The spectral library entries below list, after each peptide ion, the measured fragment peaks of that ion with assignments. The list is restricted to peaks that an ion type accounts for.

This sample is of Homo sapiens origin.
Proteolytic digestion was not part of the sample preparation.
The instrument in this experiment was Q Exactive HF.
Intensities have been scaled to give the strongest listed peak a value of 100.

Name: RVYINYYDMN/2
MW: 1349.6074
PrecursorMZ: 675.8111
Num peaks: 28
104.0531 50 immonium M
116.0340 4 y1-NH3
133.0607 95 y1
136.0755 98 immonium Y
228.1829 4 a2
239.1504 3 b2-NH3
247.0735 15 y2-NH3
250.1189 6 int NY-CO
256.1758 4 b2
264.1009 17 y2
278.1140 6 int NY
279.0977 15 int YD
299.1378 5 int YY-CO
327.1326 4 int YY
419.2398 19 b3
442.1606 8 int YYD
532.3226 17 b4
556.2002 3 int NYYD
618.3733 5 a5
629.3386 3 b5-NH3
646.3661 46 b5
781.4337 28 a6
809.4289 31 b6
944.4988 22 a7
972.4865 10 b7
1070.4924 13 b8-NH3
1087.5178 100 b8
1218.5579 4 b9
Match confidence: almost certain, 99%

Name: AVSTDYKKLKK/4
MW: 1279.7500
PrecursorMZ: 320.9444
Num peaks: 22
129.1023 100 y1-H2O
130.0864 18 y1-NH3
136.0755 26 immonium Y
143.1180 72 a2
147.1127 26 y1
171.1124 12 b2
257.1955 6 y2-H2O
269.8526 7 y6^3+
275.2068 10 y2
322.7452 5 y5^2+
370.2821 10 y3-H2O
388.2895 6 y3
404.2759 17 y6^2+
452.7823 11 y7-H2O^2+
461.7874 13 y7^2+
498.3729 7 y4-H2O
503.8071 4 y8-NH3^2+
512.3138 12 y8^2+
516.3853 11 y4
555.8266 5 y9^2+
644.4853 8 y5
807.5359 5 y6
Match confidence: almost certain, 99%

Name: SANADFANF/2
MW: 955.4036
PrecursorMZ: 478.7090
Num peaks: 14
87.0557 28 immonium N
88.0398 5 immonium D
120.0809 100 immonium F
131.0814 24 a2
159.0763 12 b2
166.0859 27 y1
263.1022 11 y2-NH3
273.1188 3 b3
280.1282 5 y2
301.1140 7 int NAD
334.1392 5 y3-NH3
344.1561 4 b4
442.1563 3 b5-NH3
459.1819 8 b5
Match confidence: almost certain, 99%

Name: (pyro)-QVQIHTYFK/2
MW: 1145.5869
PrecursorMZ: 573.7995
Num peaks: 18
84.0448 12 a1
84.0811 16 immonium K-NH3
86.0968 100 immonium L/I
101.0710 16 immonium Q
110.0713 12 immonium H
120.0807 19 immonium F
129.1021 23 y1-H2O
130.0859 8 y1-NH3
136.0754 7 immonium Y
147.1126 8 y1
183.1127 10 a2
211.1073 5 b2
294.1800 4 y2
339.1642 13 b3
457.2424 4 y3
558.2899 4 y4
672.3430 4 b6-H2O
695.3483 3 y5
Match confidence: almost certain, 99%